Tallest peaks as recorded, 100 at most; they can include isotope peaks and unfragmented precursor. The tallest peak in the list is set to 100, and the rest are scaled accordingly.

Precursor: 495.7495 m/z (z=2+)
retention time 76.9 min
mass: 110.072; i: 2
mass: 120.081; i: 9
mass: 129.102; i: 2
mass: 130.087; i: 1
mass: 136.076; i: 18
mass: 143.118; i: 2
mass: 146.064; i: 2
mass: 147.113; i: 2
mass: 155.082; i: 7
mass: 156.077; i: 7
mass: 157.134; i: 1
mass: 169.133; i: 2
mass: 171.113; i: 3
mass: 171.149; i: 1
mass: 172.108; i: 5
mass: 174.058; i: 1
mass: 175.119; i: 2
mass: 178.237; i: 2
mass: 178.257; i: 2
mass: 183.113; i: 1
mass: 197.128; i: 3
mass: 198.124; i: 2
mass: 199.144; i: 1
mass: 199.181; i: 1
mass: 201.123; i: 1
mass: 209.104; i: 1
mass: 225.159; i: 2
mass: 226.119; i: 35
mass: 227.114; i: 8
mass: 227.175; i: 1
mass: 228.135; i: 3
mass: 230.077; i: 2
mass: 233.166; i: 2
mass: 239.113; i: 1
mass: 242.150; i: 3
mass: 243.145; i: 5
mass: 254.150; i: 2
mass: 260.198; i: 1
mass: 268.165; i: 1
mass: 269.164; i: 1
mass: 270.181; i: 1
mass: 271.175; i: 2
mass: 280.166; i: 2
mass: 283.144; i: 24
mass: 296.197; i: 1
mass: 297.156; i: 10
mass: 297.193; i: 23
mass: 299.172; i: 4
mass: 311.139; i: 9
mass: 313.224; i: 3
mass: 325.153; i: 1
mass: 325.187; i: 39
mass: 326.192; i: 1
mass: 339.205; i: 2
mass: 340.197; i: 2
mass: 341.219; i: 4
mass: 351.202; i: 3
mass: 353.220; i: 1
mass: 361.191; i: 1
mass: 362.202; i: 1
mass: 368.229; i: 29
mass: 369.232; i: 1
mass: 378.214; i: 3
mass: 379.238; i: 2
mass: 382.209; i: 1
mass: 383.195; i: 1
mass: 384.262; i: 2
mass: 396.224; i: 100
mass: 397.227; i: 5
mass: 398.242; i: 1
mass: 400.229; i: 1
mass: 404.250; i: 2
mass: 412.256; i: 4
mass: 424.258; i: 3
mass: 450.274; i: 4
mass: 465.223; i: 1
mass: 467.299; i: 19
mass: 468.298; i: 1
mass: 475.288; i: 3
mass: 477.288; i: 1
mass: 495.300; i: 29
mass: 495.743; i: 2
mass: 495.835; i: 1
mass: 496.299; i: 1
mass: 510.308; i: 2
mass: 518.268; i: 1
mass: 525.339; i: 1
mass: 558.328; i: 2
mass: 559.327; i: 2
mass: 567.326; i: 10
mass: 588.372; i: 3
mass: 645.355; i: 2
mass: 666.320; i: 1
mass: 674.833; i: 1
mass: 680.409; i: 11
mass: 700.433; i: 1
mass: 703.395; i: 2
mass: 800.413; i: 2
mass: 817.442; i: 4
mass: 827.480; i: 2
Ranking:
  [Acetyl]-MNDLAGSLK [90%]
Molecular formula: C41H71N11O15S | Theoretical neutral mass: 989.4852 Da | Explained intensity: 5% | Bonds covered: 7 of 8 | Source protein: Ornithine carbamoyltransferase (Moth_2286, Q2RG66) | Location: 1-9 | Neutral mass: 989.484 Da
Assignments: 129.102 is y1-H2O, 130.087 is y1-NH3, 146.064 is a1, 147.113 is y1, 174.058 is b1, 260.198 is y2, 404.250 is y4, 475.288 is y5, 588.372 is y6, 703.395 is y7, 800.413 is y8-NH3, 817.442 is y8

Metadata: Derived from Moorella thermoacetica ATCC 39073. Sample details: strain: ATCC 39073. Protein cleavage by trypsin. Peptides were fragmented with HCD and the spectra were recorded on Orbitrap Fusion Lumos.